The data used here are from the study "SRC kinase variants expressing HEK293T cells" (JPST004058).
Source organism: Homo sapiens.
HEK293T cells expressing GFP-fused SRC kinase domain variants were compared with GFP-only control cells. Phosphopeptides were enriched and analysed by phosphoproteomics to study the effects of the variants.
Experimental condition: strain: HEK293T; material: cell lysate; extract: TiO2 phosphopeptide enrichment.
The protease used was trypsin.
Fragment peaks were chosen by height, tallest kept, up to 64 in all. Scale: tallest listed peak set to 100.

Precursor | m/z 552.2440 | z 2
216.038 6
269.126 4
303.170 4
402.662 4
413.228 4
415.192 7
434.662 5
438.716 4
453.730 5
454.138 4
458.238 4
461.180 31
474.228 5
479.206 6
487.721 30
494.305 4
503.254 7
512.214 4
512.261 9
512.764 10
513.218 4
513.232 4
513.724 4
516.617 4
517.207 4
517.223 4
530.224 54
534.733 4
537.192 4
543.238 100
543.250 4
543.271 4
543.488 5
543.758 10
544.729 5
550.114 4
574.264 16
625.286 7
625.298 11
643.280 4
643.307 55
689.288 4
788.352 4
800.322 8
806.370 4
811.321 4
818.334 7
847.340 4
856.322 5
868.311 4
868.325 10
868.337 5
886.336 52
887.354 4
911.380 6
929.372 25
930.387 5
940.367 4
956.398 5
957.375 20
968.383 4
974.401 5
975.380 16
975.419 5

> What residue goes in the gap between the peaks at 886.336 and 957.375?
The difference is 71.039, which corresponds to alanine (A), residue mass 71.037.

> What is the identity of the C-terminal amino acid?
Lysine (K).

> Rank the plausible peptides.
* EREDLY[Phospho]AK (confidence 0.99)

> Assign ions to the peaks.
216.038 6 unknown
269.126 4 b2-NH3
303.170 4 unknown
402.662 4 unknown
413.228 4 unknown
415.192 7 b3
434.662 5 b6-H2O^2+
438.716 4 unknown
453.730 5 unknown
454.138 4 unknown
458.238 4 unknown
461.180 31 y3
474.228 5 unknown
479.206 6 y7-NH3^2+
487.721 30 y7^2+
494.305 4 unknown
503.254 7 precursor-H3PO4^2+
512.214 4 b4-H2O
512.261 9 unknown
512.764 10 unknown
513.218 4 unknown
513.232 4 unknown
513.724 4 unknown
516.617 4 unknown
517.207 4 unknown
517.223 4 unknown
530.224 54 b4
534.733 4 unknown
537.192 4 unknown
543.238 100 precursor-H2O^2+
543.250 4 unknown
543.271 4 unknown
543.488 5 unknown
543.758 10 unknown
544.729 5 unknown
550.114 4 unknown
574.264 16 y4
625.286 7 unknown
625.298 11 b5-H2O
643.280 4 unknown
643.307 55 b5
689.288 4 y5
788.352 4 unknown
800.322 8 y6-H2O
806.370 4 unknown
811.321 4 unknown
818.334 7 y6
847.340 4 unknown
856.322 5 unknown
868.311 4 unknown
868.325 10 b6-H2O
868.337 5 unknown
886.336 52 b6
887.354 4 unknown
911.380 6 unknown
929.372 25 a7
930.387 5 unknown
940.367 4 unknown
956.398 5 unknown
957.375 20 b7
968.383 4 unknown
974.401 5 unknown
975.380 16 unknown
975.419 5 unknown

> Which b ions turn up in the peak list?
b3, b4, b5, b6 and b7.

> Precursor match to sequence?
The error is +3.5 ppm, given a calculated m/z of 552.2421.

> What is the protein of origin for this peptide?
Early endosome antigen 1 (EEA1, Q15075), residues 545 to 552.

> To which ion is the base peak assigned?
That peak, m/z 543.238, is precursor-H2O^2+: the whole peptide after loss of water.